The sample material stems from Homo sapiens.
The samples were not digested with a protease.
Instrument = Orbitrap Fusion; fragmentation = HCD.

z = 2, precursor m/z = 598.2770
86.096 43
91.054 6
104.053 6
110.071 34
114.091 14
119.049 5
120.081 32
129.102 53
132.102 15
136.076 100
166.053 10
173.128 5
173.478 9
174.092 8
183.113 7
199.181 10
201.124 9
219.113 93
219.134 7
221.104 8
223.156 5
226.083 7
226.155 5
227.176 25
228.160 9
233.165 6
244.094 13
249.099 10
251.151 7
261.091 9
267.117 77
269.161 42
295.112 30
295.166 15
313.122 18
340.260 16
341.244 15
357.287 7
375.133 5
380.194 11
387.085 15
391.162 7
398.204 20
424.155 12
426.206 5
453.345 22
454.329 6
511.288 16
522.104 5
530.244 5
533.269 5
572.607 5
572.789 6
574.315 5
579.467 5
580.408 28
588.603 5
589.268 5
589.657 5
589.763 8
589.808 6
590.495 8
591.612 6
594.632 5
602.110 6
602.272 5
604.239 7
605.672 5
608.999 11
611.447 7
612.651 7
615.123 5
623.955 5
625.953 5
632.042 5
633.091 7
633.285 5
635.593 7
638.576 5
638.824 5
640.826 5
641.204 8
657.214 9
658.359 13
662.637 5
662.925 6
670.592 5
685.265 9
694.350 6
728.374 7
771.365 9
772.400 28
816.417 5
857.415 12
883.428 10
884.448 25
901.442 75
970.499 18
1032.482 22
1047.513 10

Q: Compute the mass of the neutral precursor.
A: The expression (m/z − 1.00728) × 2 evaluates to 1194.539 Da.

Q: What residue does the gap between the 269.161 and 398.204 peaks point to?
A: Spacing 129.043 -> glutamate (E), residue mass 129.043.

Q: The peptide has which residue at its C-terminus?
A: Leucine or isoleucine, written L/I.

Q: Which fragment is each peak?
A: 132.102 is y1, 269.161 is y2, 398.204 is y3, 511.288 is y4, 658.359 is y5, 772.400 is y6, 901.442 is y7, 1032.482 is y8, 295.112 is b2, 424.155 is b3, 685.265 is b5, 114.091 is y1-H2O, 251.151 is y2-H2O, 380.194 is y3-H2O, 883.428 is y7-H2O, 267.117 is a2, 589.268 is p-H2O²⁺, 589.763 is p-NH3²⁺, 226.083 is EN-H2O internal, 244.094 is EN internal, 261.091 is ME internal, 375.133 is MEN internal, 391.162 is ENF internal, 86.096 is Imm-L/I, 104.053 is Imm-M, 110.071 is Imm-H, 120.081 is Imm-F, 136.076 is Imm-Y

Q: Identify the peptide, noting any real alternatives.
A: YMENFIEHL (99%)

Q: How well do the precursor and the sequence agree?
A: Theory gives m/z 598.2762; the error is then +1.3 ppm.

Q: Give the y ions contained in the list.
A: y1, y2, y3, y4, y5, y6, y7 and y8.

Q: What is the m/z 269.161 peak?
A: Ion: y2. m/z: 269.161. Corresponds to the last 2 residues (HL), charge 1+.